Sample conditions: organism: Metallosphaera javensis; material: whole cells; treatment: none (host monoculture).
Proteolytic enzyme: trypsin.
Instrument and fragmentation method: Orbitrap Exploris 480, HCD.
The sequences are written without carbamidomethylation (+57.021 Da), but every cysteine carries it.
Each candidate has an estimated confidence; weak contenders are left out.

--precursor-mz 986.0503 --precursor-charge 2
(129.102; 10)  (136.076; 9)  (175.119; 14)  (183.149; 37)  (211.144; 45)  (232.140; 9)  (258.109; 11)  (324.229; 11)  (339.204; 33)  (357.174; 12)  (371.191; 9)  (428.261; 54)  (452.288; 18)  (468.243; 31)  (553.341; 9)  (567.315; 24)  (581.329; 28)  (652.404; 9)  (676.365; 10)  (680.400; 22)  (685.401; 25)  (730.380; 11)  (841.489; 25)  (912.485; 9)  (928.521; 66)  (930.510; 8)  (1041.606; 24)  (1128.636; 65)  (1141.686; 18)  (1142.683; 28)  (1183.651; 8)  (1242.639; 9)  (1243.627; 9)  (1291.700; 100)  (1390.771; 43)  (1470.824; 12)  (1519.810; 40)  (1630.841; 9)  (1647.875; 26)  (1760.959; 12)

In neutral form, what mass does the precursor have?
The m/z less the proton mass (1.00728), all multiplied by 2, is 1970.086 Da.

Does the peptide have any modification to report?
Modifications to report: none.

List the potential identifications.
- LPIQEVYSISGVGTVPVGR, 99%

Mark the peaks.
y1+ = 175.119, y2+ = 232.140, y4+ = 428.261, y7+ = 685.401, y9+ = 841.489, y10+ = 928.521, y11+ = 1041.606, y12+ = 1128.636, y13+ = 1291.700, y14+ = 1390.771, y15+ = 1519.810, y16+ = 1647.875, y17+ = 1760.959, b2+ = 211.144, b3+ = 324.229, b4+ = 452.288, b5+ = 581.329, b6+ = 680.400, y16-NH3+ = 1630.841, b8-H2O+ = 912.485, a2+ = 183.149, a6+ = 652.404, internal QE = 258.109, internal PIQ = 339.204, internal QEV = 357.174, internal IQE = 371.191, internal PIQE = 468.243, internal PIQEV = 567.315, internal PIQEVY = 730.380, imm Y = 136.076